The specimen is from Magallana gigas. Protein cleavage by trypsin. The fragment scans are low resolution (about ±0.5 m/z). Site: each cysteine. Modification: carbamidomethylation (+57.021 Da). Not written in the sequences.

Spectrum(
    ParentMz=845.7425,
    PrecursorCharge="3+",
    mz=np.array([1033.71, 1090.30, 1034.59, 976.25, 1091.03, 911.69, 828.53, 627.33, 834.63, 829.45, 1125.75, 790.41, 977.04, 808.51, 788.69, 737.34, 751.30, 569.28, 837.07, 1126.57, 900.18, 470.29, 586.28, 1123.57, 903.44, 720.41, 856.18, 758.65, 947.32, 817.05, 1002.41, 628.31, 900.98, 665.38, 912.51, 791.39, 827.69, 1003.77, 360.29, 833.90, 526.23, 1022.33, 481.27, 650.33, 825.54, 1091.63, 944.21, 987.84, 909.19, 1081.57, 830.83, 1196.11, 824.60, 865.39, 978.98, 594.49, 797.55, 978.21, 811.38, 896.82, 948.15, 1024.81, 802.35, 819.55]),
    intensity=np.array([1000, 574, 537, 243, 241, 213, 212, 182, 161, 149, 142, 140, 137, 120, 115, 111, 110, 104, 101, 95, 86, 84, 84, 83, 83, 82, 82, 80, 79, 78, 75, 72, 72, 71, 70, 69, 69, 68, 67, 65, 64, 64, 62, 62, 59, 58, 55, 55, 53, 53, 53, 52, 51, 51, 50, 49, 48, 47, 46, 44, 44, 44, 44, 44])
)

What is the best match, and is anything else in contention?
GDLALDENDQYLSVVLYPSMHR (secure)

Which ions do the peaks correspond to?
627.33	y5
790.41	y6
903.44	y7
911.69	y15^2+
976.25	y16^2+
1033.71	y17^2+
1090.30	y18^2+
1125.75	y19^2+
470.29	b5
828.53	b8
817.05	b15^2+
811.38	b8-NH3
788.69	y20^3+ or y13-NH3^2+
628.31	y5 M+1
791.39	y6 M+1

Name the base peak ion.
Ion: y17^2+. m/z: 1033.71. Corresponds to the last 17 residues (DENDQYLSVVLYPSMHR), charge 2+.

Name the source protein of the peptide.
5-formyltetrahydrofolate cyclo-ligase (A0A8W8I3V6), residues 222 to 243 (shared; other genes: 1).

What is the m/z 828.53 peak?
The ion observed at m/z 828.53 is b8. It represents the first 8 residues (GDLALDEN), charge 1+.

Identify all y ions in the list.
y5, y6, y7, y15, y16, y17, y18 and y19.